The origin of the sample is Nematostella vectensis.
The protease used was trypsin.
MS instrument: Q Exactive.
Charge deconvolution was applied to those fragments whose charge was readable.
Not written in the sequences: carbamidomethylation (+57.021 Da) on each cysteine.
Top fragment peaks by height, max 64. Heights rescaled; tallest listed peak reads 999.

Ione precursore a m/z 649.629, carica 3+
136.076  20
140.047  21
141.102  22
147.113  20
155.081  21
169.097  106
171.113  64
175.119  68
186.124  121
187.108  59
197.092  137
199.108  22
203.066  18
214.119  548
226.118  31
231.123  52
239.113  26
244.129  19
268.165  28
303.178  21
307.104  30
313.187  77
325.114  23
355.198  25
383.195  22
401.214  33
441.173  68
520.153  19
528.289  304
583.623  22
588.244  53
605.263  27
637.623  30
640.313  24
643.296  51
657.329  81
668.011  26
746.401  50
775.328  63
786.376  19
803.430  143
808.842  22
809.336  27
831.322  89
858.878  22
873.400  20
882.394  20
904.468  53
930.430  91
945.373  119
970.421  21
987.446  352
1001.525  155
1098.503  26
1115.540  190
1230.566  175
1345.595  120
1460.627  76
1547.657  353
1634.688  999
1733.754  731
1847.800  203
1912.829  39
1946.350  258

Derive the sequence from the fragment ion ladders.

The precursor at m/z 649.629, charge 3+, has a neutral mass of 1945.865 Da.

The y series goes from the C-terminus, and its starting value is water plus a proton (19.018):
y1 175.119: +156.101 = R
y2 303.178: +128.059 = Q
y4 528.289: +225.111 = possibly P + Q (order not shown)
y5 657.329: +129.040 = E
y6 786.376: +129.047 = E
y7 873.400: +87.024 = S
y8 930.430: +57.030 = G
y9 987.446: +57.016 = G
y10 1115.540: +128.094 = K
y11 1230.566: +115.026 = D
y12 1345.595: +115.029 = D
y13 1460.627: +115.032 = D
y14 1547.657: +87.030 = S
y15 1634.688: +87.031 = S
y16 1733.754: +99.066 = V
y17 1847.800: +114.046 = N
The whole peptide (MH+) lies 99.07 above the last y ion, matching V

b series, read from the N-terminus, beginning at a proton (1.007):
b2 214.119: +213.112 = possibly G + R, or N + V (order not shown)
b3 313.187: +99.068 = V

That gives VNVSSDDDKGGSEE[gap 225.111]QR; these steps do not settle the rest.

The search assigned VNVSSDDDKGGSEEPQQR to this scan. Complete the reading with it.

PQ weighs 225.111, for the gap of 225.111.
Calculated mass 1945.861 Da; observed 1945.865 Da.

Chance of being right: 99%
Marked peaks: {"internal VS-H2O": 169.097, "y1": 175.119, "a2": 186.124, "internal VS": 187.108, "b2-NH3": 197.092, "internal SD": 203.066, "b2": 214.119, "internal PQ": 226.118, "internal DK": 244.129, "y2": 303.178, "b3": 313.187, "b4-NH3": 383.195, "y4": 528.289, "y5": 657.329, "y6": 786.376, "y15-H2O^2+": 808.842, "y15-NH3^2+": 809.336, "y16-NH3^2+": 858.878, "y7": 873.400, "y8": 930.430, "y9-NH3": 970.421, "y9": 987.446, "y10": 1115.540, "y11": 1230.566, "y12": 1345.595, "y13": 1460.627, "y14": 1547.657, "y15": 1634.688, "y16": 1733.754, "y17": 1847.800}